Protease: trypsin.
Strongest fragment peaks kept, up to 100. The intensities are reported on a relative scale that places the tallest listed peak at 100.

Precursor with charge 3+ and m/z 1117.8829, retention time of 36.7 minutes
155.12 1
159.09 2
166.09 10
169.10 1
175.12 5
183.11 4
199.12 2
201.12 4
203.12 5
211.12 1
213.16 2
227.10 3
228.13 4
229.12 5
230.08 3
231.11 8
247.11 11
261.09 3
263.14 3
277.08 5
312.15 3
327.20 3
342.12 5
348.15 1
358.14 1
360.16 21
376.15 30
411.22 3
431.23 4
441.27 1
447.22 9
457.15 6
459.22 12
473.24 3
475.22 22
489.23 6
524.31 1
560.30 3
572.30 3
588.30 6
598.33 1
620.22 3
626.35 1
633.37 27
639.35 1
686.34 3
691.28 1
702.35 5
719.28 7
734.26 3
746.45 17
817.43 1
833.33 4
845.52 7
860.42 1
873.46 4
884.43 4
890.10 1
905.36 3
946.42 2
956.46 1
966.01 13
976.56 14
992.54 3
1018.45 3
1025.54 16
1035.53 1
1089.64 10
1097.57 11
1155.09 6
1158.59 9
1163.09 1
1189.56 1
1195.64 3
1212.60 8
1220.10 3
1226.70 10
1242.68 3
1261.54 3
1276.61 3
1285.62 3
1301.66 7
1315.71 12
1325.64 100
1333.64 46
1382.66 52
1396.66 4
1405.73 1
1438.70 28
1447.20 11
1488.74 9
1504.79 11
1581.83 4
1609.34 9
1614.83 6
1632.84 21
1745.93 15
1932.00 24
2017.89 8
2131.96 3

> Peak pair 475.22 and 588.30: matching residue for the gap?
A residue mass of 113.08, that of leucine or isoleucine (L/I), matches the observed gap of 113.08.

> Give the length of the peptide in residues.
Peptide length = 27 residues.

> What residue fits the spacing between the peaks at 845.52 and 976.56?
The separation is 131.04, consistent with methionine (M) at residue mass 131.04.

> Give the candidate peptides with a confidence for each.
1) VM[Oxidation]EVINPEDDYVWIQDYHLMVLPTFLR | very high

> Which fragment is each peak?
y1 175.12
y5 633.37
y6 746.45
y7 845.52
y8 976.56
y9 1089.64
y10 1226.70
y12 1504.79
y13 1632.84
y14 1745.93
y14^2+ 873.46
y15 1932.00
y17^2+ 1097.57
y18^2+ 1155.09
y19^2+ 1212.60
y21^2+ 1325.64
y22^2+ 1382.66
y24^2+ 1488.74
b2 247.11
b3 376.15
b4 475.22
b5 588.30
y13-H2O 1614.83
b2-CH4SO 183.11
b3-CH4SO 312.15
b3-H2O 358.14
b4-CH4SO 411.22
a3 348.15
a4 447.22
a5 560.30
EV-CO internal 201.12
MV-CO internal 203.12
VI internal 213.16
PE internal 227.10
IN internal 228.13
EV internal 229.12
MV internal 231.11
YV internal 263.14
M[Oxidation]E internal 277.08
VIN internal 327.20
PED internal 342.12
PEDD internal 457.15
M[Oxidation]EVI internal 489.23
PEDDY internal 620.22
PEDDYV internal 719.28
imm W 159.09

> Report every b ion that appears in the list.
b2, b3, b4 and b5.